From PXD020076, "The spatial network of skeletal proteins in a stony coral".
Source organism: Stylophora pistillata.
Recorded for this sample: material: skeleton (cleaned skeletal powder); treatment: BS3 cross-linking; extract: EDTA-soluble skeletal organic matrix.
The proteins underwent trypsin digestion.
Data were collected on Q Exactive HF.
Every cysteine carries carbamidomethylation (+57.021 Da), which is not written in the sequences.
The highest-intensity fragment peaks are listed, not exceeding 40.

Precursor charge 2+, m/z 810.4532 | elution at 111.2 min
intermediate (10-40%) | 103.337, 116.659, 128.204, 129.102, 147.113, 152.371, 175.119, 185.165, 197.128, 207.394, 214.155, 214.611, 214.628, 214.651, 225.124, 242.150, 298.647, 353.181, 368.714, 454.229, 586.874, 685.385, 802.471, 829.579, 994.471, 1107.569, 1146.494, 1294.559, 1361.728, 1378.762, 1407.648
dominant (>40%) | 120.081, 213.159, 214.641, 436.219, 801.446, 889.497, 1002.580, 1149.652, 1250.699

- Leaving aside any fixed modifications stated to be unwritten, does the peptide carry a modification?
  No, there is none to report.

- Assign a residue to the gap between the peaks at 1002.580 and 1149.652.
  For a gap of 147.072, the match is phenylalanine (F), with residue mass 147.068.

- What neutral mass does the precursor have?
  Computed: 1618.892 Da. Method: (m/z − 1.00728) × 2.

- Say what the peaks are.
  147.113: y1 +K
802.471: y7
889.497: y8 +S
1002.580: y9 +L
1149.652: y10 +F
1250.699: y11 +T
1378.762: y12 +Q
242.150: b2 +QL
129.102: y1-H2O
1361.728: y12-NH3
225.124: b2-NH3
353.181: b3-NH3
454.229: b4-NH3
214.155: a2
801.446: prec-H2O 2+
185.165: LV-CO internal
213.159: LV internal
120.081: imm(F)

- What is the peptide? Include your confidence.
  QLQTFLSTLVDNIK
Assignment confidence: 99%

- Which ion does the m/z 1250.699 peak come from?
  Ion: y11. m/z: 1250.699. Corresponds to the last 11 residues (TFLSTLVDNIK), charge 1+.

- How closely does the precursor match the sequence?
  -0.7 ppm, based on a calculated m/z of 810.4538.